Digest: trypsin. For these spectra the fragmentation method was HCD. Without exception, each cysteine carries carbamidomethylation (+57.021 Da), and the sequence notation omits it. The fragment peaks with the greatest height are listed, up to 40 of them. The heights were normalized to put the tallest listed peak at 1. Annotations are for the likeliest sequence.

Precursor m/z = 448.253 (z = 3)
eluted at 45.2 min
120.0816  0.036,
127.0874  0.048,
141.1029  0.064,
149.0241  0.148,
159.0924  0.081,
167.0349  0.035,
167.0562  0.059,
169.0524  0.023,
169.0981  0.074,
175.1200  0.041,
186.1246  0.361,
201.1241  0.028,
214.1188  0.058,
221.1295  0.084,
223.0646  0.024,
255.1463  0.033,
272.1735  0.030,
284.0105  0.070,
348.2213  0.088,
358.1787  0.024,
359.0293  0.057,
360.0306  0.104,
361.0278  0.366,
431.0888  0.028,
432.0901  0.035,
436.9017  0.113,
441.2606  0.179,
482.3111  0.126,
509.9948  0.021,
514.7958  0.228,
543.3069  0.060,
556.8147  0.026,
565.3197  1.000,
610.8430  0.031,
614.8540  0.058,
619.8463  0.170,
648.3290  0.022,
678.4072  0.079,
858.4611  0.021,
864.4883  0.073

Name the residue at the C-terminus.
R = arginine.

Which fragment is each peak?
175.12 y1, 272.17 y2, 482.31 y4, 348.22 y6^2, 441.26 y7^2, 514.80 y8^2, 565.32 y9^2, 614.85 y10^2, 214.12 b2, 255.15 y2-17, 678.41 y6-17, 864.49 y7-17, 186.12 a2, 201.12 internal VT, 120.08 immonium F, 159.09 immonium W

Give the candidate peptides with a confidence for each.
NVTFWGRPLPR, near certain